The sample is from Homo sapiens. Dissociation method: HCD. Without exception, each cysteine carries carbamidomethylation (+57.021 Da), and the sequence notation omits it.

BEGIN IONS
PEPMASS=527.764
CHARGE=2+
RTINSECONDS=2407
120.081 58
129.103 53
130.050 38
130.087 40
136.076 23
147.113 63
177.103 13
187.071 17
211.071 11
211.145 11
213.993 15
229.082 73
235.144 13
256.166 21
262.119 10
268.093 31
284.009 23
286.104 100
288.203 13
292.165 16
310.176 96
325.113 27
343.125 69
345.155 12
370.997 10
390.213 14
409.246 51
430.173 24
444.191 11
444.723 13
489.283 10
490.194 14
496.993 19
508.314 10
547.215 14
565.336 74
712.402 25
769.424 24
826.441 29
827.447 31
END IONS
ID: [+42.0106]-GEGGFGVVYK, secure, 99%
Modifications: acetylation on the N-terminus
Formula: C49H71N11O15
Calculated monoisotopic mass: 1053.5131 Da
Explained intensity: 80%
Protein match: Interleukin-1 receptor-associated kinase 4 (IRAK4, Q9NWZ3)
Residues: 193-202
Organism: Homo sapiens
Order not fixed by the main ion series: G1-E2
Fragment ions: {"120.08": "imm. F", "129.10": "y1-H2O", "130.09": "y1-NH3", "136.08": "imm. Y", "147.11": "y1", "187.07": "int EG", "211.07": "b2-H2O", "229.08": "b2", "256.17": "int GVV", "262.12": "int GGF", "268.09": "b3-H2O", "286.10": "b3", "292.17": "y2-H2O", "310.18": "y2", "325.11": "b4-H2O", "343.13": "b4", "409.25": "y3", "490.19": "b5", "508.31": "y4", "547.22": "b6", "565.34": "y5", "712.40": "y6", "769.42": "y7", "826.44": "y8", "827.45": "y8 13C"}